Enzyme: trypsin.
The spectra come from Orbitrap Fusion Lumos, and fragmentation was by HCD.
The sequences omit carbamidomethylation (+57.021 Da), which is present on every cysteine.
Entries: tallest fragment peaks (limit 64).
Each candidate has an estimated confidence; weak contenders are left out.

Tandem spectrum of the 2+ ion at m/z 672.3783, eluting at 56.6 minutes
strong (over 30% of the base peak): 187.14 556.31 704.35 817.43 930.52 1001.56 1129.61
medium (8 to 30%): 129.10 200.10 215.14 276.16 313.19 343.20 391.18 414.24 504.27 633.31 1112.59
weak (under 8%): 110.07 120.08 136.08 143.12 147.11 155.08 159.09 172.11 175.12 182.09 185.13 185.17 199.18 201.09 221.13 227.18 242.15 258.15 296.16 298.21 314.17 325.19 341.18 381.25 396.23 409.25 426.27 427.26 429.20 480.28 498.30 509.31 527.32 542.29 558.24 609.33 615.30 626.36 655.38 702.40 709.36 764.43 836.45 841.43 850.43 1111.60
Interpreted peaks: 147.11 y1 | 276.16 y2 | 391.18 y3 | 504.27 y4 | 633.31 y5 | 704.35 y6 | 817.43 y7 | 930.52 y8 | 1001.56 y9 | 1129.61 y10 | 215.14 b2 | 343.20 b3 | 414.24 b4 | 527.32 b5 | 129.10 y1-H2O | 258.15 y2-H2O | 615.30 y5-H2O | 1111.60 y10-H2O | 1112.59 y10-NH3 | 556.31 y10-H2O++ | 325.19 b3-H2O | 396.23 b4-H2O | 509.31 b5-H2O | 187.14 a2 | 172.11 int. QA-CO | 185.13 int. AL | 199.18 int. LI-CO | 200.10 int. QA | 201.09 int. AE | 227.18 int. LI | 242.15 int. IQ | 296.16 int. IAE-H2O | 298.21 int. ALI | 313.19 int. IQA | 314.17 int. IAE | 426.27 int. IQAL | 427.26 int. LIAE | 429.20 int. AEID
Candidates, best first:
#1 TIQALIAEIDEK - 0.99
PTMs: none; Chemical formula: C59H102N14O21; Precursor mass error: +5.7 ppm; Intensity explained: 85%; Bond coverage: 10 of 11; Observed mass: 1342.742 Da